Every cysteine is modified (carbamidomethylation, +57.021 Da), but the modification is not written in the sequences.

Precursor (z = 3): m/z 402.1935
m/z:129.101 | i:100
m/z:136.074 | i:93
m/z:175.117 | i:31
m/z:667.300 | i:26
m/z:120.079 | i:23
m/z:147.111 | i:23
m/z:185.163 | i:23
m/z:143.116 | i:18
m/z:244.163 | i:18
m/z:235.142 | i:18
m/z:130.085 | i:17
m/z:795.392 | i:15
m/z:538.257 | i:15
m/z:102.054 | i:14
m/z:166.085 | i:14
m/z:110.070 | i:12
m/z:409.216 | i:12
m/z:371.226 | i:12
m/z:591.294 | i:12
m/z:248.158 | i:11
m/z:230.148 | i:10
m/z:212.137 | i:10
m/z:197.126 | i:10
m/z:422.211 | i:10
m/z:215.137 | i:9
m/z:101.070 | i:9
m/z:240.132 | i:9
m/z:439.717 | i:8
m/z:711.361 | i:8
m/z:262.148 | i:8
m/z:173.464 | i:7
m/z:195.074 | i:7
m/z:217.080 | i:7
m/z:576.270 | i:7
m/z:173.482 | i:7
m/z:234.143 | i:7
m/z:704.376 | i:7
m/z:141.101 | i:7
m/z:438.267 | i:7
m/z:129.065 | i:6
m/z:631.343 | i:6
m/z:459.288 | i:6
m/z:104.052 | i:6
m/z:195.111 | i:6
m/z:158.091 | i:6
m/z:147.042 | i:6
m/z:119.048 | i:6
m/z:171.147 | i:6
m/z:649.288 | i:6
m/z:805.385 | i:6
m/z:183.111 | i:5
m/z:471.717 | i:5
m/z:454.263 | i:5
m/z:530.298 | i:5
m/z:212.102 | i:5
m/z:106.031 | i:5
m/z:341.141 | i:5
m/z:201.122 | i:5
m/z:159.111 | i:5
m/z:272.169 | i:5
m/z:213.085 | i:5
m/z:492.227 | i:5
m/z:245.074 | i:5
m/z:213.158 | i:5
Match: YVM(+15.99)KEEFSR (prob. 99%)
Elemental formula: C53H81N13O17S
Theoretical neutral mass: 1203.5594 Da
Precursor error: -0.6 ppm
Intensity explained: 36%
Measured neutral mass: 1203.559 Da
Annotation: 102.054 imm E; 104.052 imm M; 120.079 imm F; 136.074 imm Y; 158.091 y1-NH3+; 175.117 y1+; 235.142 a2+; 262.148 y2+; 409.216 y3+; 439.717 y7-CH4SO++; 471.717 y7++; 538.257 y4+; 649.288 y5-H2O+; 667.300 b5+; 795.392 y6+

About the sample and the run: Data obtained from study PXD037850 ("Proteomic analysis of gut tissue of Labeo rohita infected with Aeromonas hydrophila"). Species: Labeo rohita. Digestion enzyme: trypsin. Tandem mass spectra were obtained on Orbitrap Fusion by means of HCD fragmentation.